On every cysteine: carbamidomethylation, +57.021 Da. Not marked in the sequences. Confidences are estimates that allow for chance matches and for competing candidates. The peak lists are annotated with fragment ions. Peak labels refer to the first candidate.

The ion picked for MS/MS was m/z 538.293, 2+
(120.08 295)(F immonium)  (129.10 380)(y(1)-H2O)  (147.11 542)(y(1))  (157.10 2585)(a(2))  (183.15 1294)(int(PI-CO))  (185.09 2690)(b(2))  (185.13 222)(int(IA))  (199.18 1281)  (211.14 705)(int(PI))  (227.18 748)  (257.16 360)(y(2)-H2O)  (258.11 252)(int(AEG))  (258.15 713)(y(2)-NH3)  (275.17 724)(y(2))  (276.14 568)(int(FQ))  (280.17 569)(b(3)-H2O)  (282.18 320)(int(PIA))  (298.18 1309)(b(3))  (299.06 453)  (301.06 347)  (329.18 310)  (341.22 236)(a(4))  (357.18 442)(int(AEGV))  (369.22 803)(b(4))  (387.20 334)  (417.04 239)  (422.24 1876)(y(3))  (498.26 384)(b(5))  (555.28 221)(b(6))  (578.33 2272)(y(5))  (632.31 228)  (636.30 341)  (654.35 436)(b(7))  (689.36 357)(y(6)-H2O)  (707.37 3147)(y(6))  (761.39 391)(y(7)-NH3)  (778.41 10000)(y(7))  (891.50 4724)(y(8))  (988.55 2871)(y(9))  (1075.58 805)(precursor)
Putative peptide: SPIAEGVFQK (prob. 99%)
Modifications: none
Calculated mass: 1074.5710 Da
Intensity explained: 91%
Bond coverage: 9 of 9
Observed mass: 1074.571 Da

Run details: Species in the dataset: Spodoptera frugiperda and Trichoplusia ni. Conditions of this sample: strain: High Five; material: cells; extract: tryptic peptides, high pH reversed-phase prefractionated; method: MaxQuant Andromeda peak list, HCD FTMS. Proteins were subjected to digestion with trypsin. Peaks come from MaxQuant's processed lists, in which most multiply charged fragments are given as 1+.